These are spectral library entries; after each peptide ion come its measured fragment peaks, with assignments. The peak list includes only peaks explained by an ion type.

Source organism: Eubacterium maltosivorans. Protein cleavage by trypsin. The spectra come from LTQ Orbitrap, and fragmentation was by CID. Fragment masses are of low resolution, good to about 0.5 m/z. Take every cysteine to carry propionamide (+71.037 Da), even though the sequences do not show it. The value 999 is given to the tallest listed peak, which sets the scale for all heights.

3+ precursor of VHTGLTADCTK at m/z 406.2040
237.13	70	b2
304.82	323	y5 2+
340.66	117	b7 2+
355.15	155	y6 2+
398.21	134	b8 2+
400.21	999	precursor-H2O 3+
508.27	166	b5
537.20	329	y4
608.29	124	y5
ID confidence: 0.98

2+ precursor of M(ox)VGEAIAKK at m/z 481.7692
147.19	44	y1
219.05	324	a2
247.02	187	b2
303.99	37	b3
346.21	178	y3
415.19	48	b4-H2O
459.26	150	y4
472.57	417	precursor-H2O 2+
530.24	156	y5
531.24	74	y5 M+1
617.12	130	b6
659.45	98	y6
660.42	46	y6 M+1
716.40	999	y7
717.48	335	y7 M+1
816.53	122	b8
ID confidence: 0.99

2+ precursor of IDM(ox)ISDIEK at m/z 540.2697
376.16	409	b3
504.09	999	y4
531.29	613	precursor-H2O 2+
532.15	782	precursor-NH3 2+
591.18	995	y5
704.15	300	y6
851.42	985	y7
933.12	894	b8
ID confidence: 0.99

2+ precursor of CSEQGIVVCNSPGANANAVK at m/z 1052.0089
671.30	46	b6-H2O
689.30	171	b6
770.13	60	b7-H2O
788.19	102	b7
789.26	60	b7 M+1
841.58	473	y9
842.60	57	y9 M+1
887.33	342	b8
888.33	78	b8 M+1
928.49	294	y10
929.39	48	y10 M+1
1042.35	158	y11
1216.39	999	y12
1217.54	253	y12 M+1
1244.31	90	b11-H2O
1245.34	123	b11-NH3
1298.40	68	y13-NH3
1315.49	596	y13
1316.56	222	y13 M+1
1414.60	256	y14
1470.52	78	b14-NH3
1487.51	121	b14
1527.73	55	y15
1786.52	52	b17
ID confidence: 0.99

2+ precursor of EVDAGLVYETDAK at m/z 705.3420
454.19	250	b5-H2O
563.31	111	y5
684.33	288	b7
695.84	345	precursor-H2O 2+
726.34	858	y6
825.44	999	y7
995.45	367	y9
ID confidence: 0.99